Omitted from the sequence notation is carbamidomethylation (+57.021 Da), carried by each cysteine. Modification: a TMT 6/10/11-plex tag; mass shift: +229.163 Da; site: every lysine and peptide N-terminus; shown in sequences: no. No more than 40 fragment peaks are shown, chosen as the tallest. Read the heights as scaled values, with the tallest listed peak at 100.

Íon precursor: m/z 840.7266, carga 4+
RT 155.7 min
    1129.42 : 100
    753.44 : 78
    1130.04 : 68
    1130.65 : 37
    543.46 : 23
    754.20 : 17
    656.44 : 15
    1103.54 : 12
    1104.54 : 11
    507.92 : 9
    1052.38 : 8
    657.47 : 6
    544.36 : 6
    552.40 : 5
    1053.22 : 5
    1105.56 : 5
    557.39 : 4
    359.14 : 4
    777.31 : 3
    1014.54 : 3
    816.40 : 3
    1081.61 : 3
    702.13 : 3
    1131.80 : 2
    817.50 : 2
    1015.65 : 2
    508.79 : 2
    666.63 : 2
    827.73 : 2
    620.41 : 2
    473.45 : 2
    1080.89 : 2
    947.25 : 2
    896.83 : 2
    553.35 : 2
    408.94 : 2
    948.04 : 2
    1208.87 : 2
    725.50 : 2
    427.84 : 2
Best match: LTLVCESAPGPITMDLTGDLEALKK
Confidence in the match: 0.90
Could also be: none
Modifications: only the fixed ones
Mass error: +2.2 ppm
Share of listed intensity explained: 61%
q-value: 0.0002
Organism: Homo sapiens
Order not shown by the fragments: L1-L3, E6-A8, P9-G10, P11-T17, G18-K25
Peak annotations:
    1129.42 : 100 y17++
    753.44 : 78 y17+++
    1130.04 : 68 ?
    1130.65 : 37 ?
    543.46 : 23 b8-H2O++
    754.20 : 17 ?
    656.44 : 15 b4
    1103.54 : 12 b8
    1104.54 : 11 b8 13C
    507.92 : 9 b7-H2O++
    1052.38 : 8 y15++
    657.47 : 6 b4 13C
    544.36 : 6 ?
    552.40 : 5 ?
    1053.22 : 5 ?
    1105.56 : 5 ?
    557.39 : 4 b3
    359.14 : 4 y1-NH3
    777.31 : 3 ?
    1014.54 : 3 b7-H2O
    816.40 : 3 b5
    1081.61 : 3 ?
    702.13 : 3 ?
    1131.80 : 2 ?
    817.50 : 2 ?
    1015.65 : 2 b7-H2O 13C
    508.79 : 2 ?
    666.63 : 2 y8++
    827.73 : 2 ?
    620.41 : 2 ?
    473.45 : 2 ?
    1080.89 : 2 ?
    947.25 : 2 ?
    896.83 : 2 ?
    553.35 : 2 ?
    408.94 : 2 ?
    948.04 : 2 ?
    1208.87 : 2 ?
    725.50 : 2 ?
    427.84 : 2 ?

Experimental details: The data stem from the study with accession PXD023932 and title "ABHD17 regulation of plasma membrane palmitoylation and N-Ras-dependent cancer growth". organism=Homo sapiens. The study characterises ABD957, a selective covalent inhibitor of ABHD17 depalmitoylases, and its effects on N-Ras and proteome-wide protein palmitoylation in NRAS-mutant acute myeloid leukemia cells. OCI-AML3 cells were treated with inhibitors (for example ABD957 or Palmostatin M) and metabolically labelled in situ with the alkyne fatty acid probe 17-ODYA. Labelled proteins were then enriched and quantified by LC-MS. The enzyme used for digestion was trypsin. MS/MS fragmentation: CID. MS2 resolution: low (0.5 m/z tolerance).